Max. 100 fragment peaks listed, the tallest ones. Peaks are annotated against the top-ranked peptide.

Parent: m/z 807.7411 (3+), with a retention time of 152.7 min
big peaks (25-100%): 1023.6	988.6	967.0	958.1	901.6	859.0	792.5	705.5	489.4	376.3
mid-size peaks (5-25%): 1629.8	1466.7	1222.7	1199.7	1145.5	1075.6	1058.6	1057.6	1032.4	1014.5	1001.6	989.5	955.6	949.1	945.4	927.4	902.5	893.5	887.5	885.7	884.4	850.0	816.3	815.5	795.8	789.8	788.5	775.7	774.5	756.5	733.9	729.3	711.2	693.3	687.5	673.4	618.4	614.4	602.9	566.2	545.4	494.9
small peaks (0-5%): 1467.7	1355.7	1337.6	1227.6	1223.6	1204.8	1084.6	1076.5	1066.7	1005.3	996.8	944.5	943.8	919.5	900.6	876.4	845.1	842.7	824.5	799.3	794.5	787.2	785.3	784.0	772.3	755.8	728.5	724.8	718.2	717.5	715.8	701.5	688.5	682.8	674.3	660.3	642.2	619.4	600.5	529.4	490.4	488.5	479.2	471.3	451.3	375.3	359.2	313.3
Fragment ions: 376.3 = y1 +K(+229.16); 489.4 = y2 +L; 618.4 = y3 +E; 705.5 = y4 +S; 792.5 = y5 +S; 955.6 = y6 +Y; 1084.6 = y7 +E; 1199.7 = y8 +D; 717.5 = y10^2 +SF; 545.4 = b3 +(+229.16)-ESV; 673.4 = b4 +Q; 788.5 = b5 +D; 901.6 = b6 +L; 1075.6 = b8 +SS; 1222.7 = b9 +F; 1337.6 = b10 +D; 1466.7 = b11 +E; 733.9 = b11^2; 1629.8 = b12 +Y; 815.5 = b12^2; 859.0 = b13^2 +S; 967.0 = b15^2 +SE; 1023.6 = b16^2 +L; 687.5 = y4-18; 774.5 = y5-18; 1066.7 = y7-18; 884.4 = b6-17; 602.9 = b9-18^2; 850.0 = b13-18^2; 893.5 = b14-18^2; 958.1 = b15-18^2; 1014.5 = b16-18^2; 988.6 = y15^2 or b7; 490.4 = y2+i; 619.4 = y3+i; 674.3 = b4+i; 1076.5 = b8+i; 1223.6 = b9+i; 1467.7 = b11+i
Rank 1: (+229.16)-ESVQDLSSFDEYSSELK(+229.16)
Est. probability: 99%
Modifications: a TMT 6/10/11-plex tag on the N-terminus and a TMT 6/10/11-plex tag on K17
Elemental formula: C100[13C]8H167N21[15N]2O39
Error: +0.6 ppm
Bonds covered: 14 of 16
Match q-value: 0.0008
From protein: V-type proton ATPase subunit H (ATP6V1H, Q9UI12)
Position in protein: 344-360
Organism: Homo sapiens
Precursor neutral mass: 2420.201 Da
Order not shown by the fragments: E1-V3

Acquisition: The sample analysed here came from Homo sapiens. Experimental condition: run type: fraction series; strain: Jurkat; material: cells; health: T-cell acute lymphoblastic leukemia cell line; time: 4 hours; tmt channels: vehicle (DMSO) x3, ALV1 1 µM, ALV2 1 µM; fraction: 24. The protease used was trypsin. MS/MS on Orbitrap Fusion Lumos, fragmentation by CID. The fragment scans are low resolution (about ±0.5 m/z).